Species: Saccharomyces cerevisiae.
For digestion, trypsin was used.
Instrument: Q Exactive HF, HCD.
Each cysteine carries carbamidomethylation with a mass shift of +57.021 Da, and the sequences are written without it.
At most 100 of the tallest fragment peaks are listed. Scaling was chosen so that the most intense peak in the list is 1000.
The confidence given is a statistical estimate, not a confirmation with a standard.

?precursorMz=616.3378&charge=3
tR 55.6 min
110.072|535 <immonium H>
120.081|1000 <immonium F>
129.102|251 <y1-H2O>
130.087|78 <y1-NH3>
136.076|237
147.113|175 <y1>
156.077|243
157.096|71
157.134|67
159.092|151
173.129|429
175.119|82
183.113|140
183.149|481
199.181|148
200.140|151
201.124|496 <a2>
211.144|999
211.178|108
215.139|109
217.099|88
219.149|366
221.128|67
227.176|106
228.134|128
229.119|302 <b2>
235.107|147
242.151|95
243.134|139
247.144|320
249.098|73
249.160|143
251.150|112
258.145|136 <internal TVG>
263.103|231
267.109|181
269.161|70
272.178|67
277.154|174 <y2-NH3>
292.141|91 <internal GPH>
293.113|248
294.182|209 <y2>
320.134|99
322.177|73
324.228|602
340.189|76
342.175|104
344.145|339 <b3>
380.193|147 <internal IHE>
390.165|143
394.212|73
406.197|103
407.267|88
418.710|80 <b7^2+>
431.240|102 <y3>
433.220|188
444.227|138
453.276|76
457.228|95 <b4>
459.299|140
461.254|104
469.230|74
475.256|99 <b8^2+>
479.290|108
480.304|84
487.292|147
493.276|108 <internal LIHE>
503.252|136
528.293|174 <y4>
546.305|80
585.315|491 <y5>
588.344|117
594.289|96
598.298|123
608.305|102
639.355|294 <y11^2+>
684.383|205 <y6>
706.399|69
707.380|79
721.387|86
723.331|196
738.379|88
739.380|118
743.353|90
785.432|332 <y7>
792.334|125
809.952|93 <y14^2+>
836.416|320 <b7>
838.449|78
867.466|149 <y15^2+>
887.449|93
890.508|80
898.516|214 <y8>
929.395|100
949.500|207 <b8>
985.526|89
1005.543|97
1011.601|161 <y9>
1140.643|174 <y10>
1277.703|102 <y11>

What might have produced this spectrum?
IDDLIHEIITVGPHFK, probability 0.99